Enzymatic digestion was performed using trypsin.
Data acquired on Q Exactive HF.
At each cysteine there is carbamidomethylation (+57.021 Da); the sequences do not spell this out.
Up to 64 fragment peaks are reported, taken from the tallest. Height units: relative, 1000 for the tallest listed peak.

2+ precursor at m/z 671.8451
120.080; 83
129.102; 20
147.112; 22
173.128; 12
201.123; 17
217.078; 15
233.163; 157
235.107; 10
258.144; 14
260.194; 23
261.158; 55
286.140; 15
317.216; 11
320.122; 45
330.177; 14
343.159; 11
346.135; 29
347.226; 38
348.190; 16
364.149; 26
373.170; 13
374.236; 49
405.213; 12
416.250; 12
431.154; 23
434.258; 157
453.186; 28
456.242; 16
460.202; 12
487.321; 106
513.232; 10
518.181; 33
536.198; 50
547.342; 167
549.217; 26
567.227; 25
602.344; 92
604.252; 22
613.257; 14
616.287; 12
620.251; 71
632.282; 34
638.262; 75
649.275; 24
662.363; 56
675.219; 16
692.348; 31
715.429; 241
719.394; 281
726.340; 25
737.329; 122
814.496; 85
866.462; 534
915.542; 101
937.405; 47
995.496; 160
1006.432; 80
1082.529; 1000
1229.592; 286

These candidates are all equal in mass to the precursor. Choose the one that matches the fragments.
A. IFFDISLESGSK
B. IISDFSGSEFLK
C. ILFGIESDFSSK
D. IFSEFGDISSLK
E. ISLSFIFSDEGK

Select D (IFSEFGDISSLK). Ion types: b and y; matched: 4 for A, 3 for B, 2 for C, 13 for D and 3 for E.

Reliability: 0.99
Fragment annotation:
ion	m/z
imm. F	120.080
y1-H2O	129.102
y1	147.112
int IS-CO	173.128
int IS	201.123
a2	233.163
int FS	235.107
y2	260.194
b2	261.158
int GDI	286.140
int FGD	320.122
b3-H2O	330.177
int FSE-H2O	346.135
y3	347.226
b3	348.190
int FSE	364.149
int GDIS	373.170
y4-H2O	416.250
y4	434.258
y5	547.342
y6	662.363
y7	719.394
y8	866.462
y9	995.496
y10	1082.529
y11	1229.592